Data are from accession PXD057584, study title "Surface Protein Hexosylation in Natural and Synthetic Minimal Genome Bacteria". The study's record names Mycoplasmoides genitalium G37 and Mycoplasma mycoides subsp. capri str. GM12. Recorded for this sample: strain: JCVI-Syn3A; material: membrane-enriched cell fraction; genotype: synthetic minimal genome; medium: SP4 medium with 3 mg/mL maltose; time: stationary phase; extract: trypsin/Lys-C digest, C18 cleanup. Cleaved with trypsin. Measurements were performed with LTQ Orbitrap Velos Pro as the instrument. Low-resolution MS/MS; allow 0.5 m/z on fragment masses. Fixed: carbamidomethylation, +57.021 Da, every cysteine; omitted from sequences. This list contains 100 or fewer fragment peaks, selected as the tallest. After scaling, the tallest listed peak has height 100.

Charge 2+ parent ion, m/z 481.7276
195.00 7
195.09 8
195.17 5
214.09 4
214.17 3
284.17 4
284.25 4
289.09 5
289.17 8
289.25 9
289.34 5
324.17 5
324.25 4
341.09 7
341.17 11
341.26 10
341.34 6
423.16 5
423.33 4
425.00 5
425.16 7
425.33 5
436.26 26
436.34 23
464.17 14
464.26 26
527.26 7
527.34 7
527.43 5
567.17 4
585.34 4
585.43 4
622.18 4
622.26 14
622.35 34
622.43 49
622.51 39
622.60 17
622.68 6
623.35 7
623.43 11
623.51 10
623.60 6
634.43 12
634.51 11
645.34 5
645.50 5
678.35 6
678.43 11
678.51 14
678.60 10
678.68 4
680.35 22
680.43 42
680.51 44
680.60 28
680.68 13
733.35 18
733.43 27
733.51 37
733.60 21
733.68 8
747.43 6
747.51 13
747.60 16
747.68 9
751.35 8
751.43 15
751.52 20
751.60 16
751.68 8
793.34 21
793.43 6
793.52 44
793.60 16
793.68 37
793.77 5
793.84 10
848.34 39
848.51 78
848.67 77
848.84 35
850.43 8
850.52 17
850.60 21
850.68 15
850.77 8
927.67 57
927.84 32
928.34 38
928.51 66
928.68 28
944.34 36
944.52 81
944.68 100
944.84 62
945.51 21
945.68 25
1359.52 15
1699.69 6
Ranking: {"NPEWFNR": "high"}
Mods: none; Error: +0.0 ppm; Backbone bonds with an ion: 5 of 6; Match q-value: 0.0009; Source protein: Transketolase (tkt, A0AAE2EHI4); Protein positions: 52-58; Precursor neutral mass: 961.441 Da; Order not shown by the fragments: N6-R7
Assignments: 195.09 is b2-NH3 | 289.25 is y2 | 324.17 is b3-NH3 | 341.17 is b3 | 425.00 is y6 2+ | 436.26 is y3 | 527.34 is b4 | 622.43 is y4 | 733.43 is y5-H2O | 751.52 is y5 | 848.51 is y6